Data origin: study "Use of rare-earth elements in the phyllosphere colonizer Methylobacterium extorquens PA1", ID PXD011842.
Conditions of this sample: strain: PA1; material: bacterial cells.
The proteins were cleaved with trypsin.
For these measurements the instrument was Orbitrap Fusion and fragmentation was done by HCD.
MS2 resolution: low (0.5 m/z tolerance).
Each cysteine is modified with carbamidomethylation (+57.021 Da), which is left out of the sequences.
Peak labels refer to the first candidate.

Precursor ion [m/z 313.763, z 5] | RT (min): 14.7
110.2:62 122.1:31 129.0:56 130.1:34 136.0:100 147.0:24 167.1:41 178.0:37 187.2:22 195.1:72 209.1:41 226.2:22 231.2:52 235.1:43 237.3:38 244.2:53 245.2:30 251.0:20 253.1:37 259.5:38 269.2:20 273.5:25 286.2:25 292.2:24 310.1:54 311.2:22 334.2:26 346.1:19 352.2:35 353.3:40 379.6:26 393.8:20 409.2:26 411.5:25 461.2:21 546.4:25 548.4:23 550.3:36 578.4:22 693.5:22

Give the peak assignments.
110.2 imm(H)
129.0 a2 or y1-18
136.0 imm(Y)
147.0 y1
187.2 y3^2+
226.2 y2-18
244.2 y2
310.1 precursor-18^5+
353.3 y8^3+
409.2 b4
411.5 y6^2+
461.2 y7^2+

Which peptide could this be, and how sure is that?
- VGHDVHVYEREPK, probability 0.99

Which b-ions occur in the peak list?
b4.